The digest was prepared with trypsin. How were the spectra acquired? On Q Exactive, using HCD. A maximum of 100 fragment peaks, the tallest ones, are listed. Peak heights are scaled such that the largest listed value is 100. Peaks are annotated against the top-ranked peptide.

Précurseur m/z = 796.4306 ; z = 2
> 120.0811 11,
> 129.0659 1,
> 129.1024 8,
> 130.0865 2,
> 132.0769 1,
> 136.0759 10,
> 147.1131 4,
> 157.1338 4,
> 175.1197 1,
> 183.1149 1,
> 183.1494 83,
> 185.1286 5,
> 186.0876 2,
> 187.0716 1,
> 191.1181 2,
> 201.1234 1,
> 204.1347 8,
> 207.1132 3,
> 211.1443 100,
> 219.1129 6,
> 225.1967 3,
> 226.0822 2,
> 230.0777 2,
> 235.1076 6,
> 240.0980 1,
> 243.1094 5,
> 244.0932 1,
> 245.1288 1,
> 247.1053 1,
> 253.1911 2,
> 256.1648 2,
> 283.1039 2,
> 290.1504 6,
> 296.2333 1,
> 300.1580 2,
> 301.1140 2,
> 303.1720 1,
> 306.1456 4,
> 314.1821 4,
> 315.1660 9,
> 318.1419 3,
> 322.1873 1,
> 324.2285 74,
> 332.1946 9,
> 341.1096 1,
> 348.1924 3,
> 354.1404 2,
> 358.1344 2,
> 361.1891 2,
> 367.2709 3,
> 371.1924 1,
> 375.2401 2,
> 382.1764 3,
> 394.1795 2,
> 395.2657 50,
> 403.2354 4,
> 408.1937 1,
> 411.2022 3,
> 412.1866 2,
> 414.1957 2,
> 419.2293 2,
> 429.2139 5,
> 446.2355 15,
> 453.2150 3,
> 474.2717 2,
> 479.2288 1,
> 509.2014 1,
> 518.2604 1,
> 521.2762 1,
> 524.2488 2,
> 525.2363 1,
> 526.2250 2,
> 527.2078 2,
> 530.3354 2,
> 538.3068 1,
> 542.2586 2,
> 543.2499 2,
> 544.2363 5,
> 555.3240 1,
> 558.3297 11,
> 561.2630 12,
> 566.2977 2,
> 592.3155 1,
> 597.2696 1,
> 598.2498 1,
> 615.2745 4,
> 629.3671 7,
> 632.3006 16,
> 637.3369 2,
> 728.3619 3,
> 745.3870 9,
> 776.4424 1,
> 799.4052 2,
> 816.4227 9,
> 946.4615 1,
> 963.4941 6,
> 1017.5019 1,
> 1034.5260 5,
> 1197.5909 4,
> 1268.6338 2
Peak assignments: 147.1131 [y1]; 204.1347 [y2]; 332.1946 [y3]; 446.2355 [y4]; 561.2630 [y5]; 632.3006 [y6]; 745.3870 [y7]; 816.4227 [y8]; 963.4941 [y9]; 1034.5260 [y10]; 1197.5909 [y11]; 1268.6338 [y12]; 211.1443 [b2]; 324.2285 [b3]; 395.2657 [b4]; 558.3297 [b5]; 629.3671 [b6]; 776.4424 [b7]; 129.1024 [y1-H2O]; 130.0865 [y1-NH3]; 314.1821 [y3-H2O]; 315.1660 [y3-NH3]; 429.2139 [y4-NH3]; 543.2499 [y5-H2O]; 544.2363 [y5-NH3]; 615.2745 [y6-NH3]; 728.3619 [y7-NH3]; 946.4615 [y9-NH3]; 1017.5019 [y10-NH3]; 183.1494 [a2]; 296.2333 [a3]; 367.2709 [a4]; 530.3354 [a5]; 157.1338 [int LA-CO]; 185.1286 [int LA]; 186.0876 [int QG]; 187.0716 [int AD]; 191.1181 [int AF-CO]; 207.1132 [int AY-CO]; 219.1129 [int AF]; 230.0777 [int DN]; 235.1076 [int AY]; 243.1094 [int NQ]; 256.1648 [int ALA]; 290.1504 [int AFA]; 300.1580 [int LAD]; 301.1140 [int ADN]; 306.1456 [int AYA]; 348.1924 [int LAY]; 358.1344 [int DNQ]; 371.1924 [int ALAD]; 382.1764 [int YAF]; 403.2354 [int AFAL]; 414.1957 [int LADN]; 419.2293 [int LAYA]; 453.2150 [int AYAF]; 120.0811 [immonium F]; 136.0759 [immonium Y]
Candidate: [Delta:H(2)C(2)]-ALLAYAFALADNQGK (good)
Error: +3.8 ppm; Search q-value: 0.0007; Observed mass: 1590.847 Da